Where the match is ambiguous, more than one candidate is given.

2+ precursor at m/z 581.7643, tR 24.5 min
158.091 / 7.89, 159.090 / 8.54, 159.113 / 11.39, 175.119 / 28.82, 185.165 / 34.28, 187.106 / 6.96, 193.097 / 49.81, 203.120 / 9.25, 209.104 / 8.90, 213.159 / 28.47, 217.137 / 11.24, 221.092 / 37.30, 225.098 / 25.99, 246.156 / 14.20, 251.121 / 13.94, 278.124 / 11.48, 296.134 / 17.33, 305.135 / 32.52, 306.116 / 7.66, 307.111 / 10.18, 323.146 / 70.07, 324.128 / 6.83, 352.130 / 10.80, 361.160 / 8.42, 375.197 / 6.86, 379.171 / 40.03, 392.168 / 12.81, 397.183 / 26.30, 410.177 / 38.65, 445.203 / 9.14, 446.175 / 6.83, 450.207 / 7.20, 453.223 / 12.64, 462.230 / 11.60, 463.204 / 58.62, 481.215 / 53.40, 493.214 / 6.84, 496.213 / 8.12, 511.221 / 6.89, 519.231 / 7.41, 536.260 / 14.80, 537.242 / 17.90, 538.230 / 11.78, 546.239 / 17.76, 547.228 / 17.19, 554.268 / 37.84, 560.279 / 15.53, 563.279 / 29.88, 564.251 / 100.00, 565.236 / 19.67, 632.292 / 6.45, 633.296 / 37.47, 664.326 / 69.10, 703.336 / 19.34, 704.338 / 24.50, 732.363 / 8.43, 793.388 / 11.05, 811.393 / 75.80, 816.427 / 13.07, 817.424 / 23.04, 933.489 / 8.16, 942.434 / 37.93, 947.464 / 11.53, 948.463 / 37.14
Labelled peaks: y1 = 175.119 | y3 = 375.197 | y4 = 462.230 | y5 = 563.279 | y6 = 664.326 | y7 = 811.393 | y8 = 942.434 | b2 = 221.092 | b3 = 352.130 | y1-NH3 = 158.091 | y4-NH3 = 445.203 | y7-H2O = 793.388 | y8-NH3++ = 463.204 | a2 = 193.097
Best hit: GYMFTTSAER - 99%
Formula: C50H75N13O17S | Calculated mass: 1161.5125 Da | Error: +1.4 ppm | Explained intensity: 31% | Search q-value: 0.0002 | Precursor neutral mass: 1161.514 Da | Order not shown by the fragments: G1-Y2, A8-E9

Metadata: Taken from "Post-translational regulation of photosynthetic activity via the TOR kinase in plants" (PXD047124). Material from Nicotiana benthamiana was analysed. Experimental condition: material: leaf; treatment: biotin labelling; time: 30 min; extract: streptavidin enrichment of biotinylated proteins. Digestion was done with trypsin. Fragmentation was carried out by HCD, with Q Exactive as the instrument.